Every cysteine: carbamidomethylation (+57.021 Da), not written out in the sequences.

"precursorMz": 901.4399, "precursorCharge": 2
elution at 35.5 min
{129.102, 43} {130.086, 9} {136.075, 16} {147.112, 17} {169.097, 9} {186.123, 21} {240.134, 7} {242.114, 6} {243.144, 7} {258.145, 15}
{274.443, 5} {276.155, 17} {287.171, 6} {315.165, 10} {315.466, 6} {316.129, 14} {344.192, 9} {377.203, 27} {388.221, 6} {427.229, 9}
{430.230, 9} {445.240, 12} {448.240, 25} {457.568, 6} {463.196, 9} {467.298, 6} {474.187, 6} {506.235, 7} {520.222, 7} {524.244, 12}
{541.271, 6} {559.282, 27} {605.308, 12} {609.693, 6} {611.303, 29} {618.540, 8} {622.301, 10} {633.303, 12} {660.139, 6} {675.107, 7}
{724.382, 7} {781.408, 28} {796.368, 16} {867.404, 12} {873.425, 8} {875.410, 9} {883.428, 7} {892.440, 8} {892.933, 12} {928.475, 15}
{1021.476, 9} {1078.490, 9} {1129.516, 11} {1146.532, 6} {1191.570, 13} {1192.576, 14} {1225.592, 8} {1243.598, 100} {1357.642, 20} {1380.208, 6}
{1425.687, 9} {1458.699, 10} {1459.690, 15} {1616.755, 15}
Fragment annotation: {"y1": 147.112, "y2": 276.155, "y3": 377.203, "y4": 448.240, "y5": 611.303, "y6": 724.382, "y7": 781.408, "y8": 928.475, "y10": 1243.598, "y10 2+": 622.301, "y11": 1357.642, "y12": 1458.699, "y14": 1616.755, "b2": 186.123, "b3": 243.144, "b4": 344.192, "b5": 445.240, "b6": 559.282, "b9": 1021.476, "b10": 1078.490, "b11": 1191.570, "b13": 1425.687, "y1-H2O": 129.102, "y1-NH3": 130.086, "y2-H2O": 258.145, "y4-H2O": 430.230, "y9-NH3": 1129.516, "y10-H2O": 1225.592, "b2-NH3": 169.097, "b5-H2O": 427.229, "b6-H2O": 541.271, "precursor-H2O 2+": 892.440, "precursor-NH3 2+": 892.933, "internal KGT": 287.171, "internal PW[Dioxidation]": 316.129, "internal KGTT": 388.221, "internal PW[Dioxidation]F": 463.196, "internal PW[Dioxidation]FG": 520.222, "internal PW[Dioxidation]FGL": 633.303, "internal PW[Dioxidation]FGLY": 796.368, "imm(Y)": 136.075, "b11 isotope": 1192.576, "y12 isotope": 1459.690}
Proposed peptides:
  GKGTTNPW[Dioxidation]FGLYATEK 0.90
Modified residues: dioxidation on W8; Elemental formula: C82H120N20O26; Calculated mass: 1800.8683 Da; Matched intensity: 81%; Organism: Prevotella intermedia; Order taken from the database: G1-K2, P7-W8

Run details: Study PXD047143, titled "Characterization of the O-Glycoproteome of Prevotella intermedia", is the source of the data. Source species: Prevotella intermedia ATCC 25611 = DSM 20706. Sample conditions: strain: ATCC 25611. Protease for the digest: trypsin. Acquisition instrument: Orbitrap Fusion Lumos.